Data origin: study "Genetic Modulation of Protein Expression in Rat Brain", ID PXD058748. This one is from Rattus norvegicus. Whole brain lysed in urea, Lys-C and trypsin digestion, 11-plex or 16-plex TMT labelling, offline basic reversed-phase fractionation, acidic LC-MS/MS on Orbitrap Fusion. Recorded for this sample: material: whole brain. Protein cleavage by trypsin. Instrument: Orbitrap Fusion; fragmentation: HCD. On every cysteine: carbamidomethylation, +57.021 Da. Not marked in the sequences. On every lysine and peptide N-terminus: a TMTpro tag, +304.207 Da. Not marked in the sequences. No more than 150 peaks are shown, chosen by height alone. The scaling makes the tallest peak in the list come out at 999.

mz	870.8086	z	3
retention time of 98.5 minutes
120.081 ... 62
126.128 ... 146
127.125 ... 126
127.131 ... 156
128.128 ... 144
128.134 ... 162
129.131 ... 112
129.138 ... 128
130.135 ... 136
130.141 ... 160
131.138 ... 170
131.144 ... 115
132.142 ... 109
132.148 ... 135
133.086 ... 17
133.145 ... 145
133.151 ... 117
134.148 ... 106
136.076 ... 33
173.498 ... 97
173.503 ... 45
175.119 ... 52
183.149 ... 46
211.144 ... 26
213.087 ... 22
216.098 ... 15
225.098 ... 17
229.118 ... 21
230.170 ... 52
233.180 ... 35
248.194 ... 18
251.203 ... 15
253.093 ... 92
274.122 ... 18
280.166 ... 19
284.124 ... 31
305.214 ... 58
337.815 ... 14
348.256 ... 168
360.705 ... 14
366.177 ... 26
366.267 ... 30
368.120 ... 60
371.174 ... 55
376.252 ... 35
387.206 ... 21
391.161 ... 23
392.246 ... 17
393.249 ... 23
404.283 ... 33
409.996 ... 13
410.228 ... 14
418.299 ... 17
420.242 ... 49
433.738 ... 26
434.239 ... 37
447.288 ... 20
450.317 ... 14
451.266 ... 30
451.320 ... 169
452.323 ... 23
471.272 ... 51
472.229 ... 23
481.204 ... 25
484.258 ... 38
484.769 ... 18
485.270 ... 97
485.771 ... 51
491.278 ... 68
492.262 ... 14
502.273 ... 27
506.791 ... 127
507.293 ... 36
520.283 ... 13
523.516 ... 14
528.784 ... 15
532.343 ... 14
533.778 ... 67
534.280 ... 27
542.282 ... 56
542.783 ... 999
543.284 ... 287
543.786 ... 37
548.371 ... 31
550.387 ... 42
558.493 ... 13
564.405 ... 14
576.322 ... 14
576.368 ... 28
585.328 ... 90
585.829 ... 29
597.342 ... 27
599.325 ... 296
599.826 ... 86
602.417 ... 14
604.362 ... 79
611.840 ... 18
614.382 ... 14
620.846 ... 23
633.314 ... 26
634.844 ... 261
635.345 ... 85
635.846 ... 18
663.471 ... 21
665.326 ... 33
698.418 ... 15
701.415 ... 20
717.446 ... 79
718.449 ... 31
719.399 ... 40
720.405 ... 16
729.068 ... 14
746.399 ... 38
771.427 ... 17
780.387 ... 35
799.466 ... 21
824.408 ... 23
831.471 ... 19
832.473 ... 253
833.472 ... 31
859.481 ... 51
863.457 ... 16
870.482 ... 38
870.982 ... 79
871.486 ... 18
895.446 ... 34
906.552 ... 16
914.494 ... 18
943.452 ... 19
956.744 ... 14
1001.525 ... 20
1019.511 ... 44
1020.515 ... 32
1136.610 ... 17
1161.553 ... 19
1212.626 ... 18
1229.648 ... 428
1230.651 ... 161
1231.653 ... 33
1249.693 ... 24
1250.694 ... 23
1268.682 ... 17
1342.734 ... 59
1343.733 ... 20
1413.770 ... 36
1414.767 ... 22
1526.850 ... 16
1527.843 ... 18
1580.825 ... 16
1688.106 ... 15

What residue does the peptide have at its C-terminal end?
The residue is arginine (R).

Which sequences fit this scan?
DALLDHDLALPLCLLMAQQR
Match probability: 99%

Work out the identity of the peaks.
reporter	126.128
reporter	127.125
reporter	127.131
reporter	128.128
reporter	128.134
reporter	129.131
reporter	129.138
reporter	130.135
reporter	130.141
reporter	131.138
reporter	131.144
reporter	132.142
reporter	132.148
reporter	133.145
reporter	133.151
reporter	134.148
y1	175.119
internal-LP-28	183.149
internal-LP	211.144
internal-DH-28	225.098
internal-LD	229.118
internal-DH	253.093
internal-LC	274.122
whole tag	305.214
internal-LDH	366.177
internal-DHD	368.120
internal-PLC	371.174
internal-LCL	387.206
a1	392.246
b1	420.242
internal-LDHD	481.204
internal-LPLC	484.258
b6^2+	485.270
b6^2+ M+1	485.771
b2	491.278
y4	502.273
b7-18^2+	533.778
b7-18^2+ M+1	534.280
b7^2+	542.783
b7^2+ M+1	543.284
b7^2+ M+2	543.786
a3	576.368
internal-PLCLL	597.342
b8^2+	599.325
b8^2+ M+1	599.826
b3	604.362
y5	633.314
b9^2+	634.844
b9^2+ M+1	635.345
b9^2+ M+2	635.846
b4	717.446
b4 M+1	718.449
y6	746.399
b5	832.473
b5 M+1	833.472
y7	859.481
y8	1019.511
y8 M+1	1020.515
y10-17	1212.626
y10	1229.648
y10 M+1	1230.651
y10 M+2	1231.653
b9	1268.682
y11	1342.734
y11 M+1	1343.733
y12	1413.770
y12 M+1	1414.767
y13	1526.850
y13 M+1	1527.843

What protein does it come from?
THO complex subunit 2 (Thoc2, A0A0G2K8V3), residues 731 to 750; the same sequence is also encoded elsewhere (other genes: 1).

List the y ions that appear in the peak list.
y1, y4, y5, y6, y7, y8, y10, y11, y12 and y13.

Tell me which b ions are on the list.
b1, b2, b3, b4, b5, b6, b7, b8 and b9.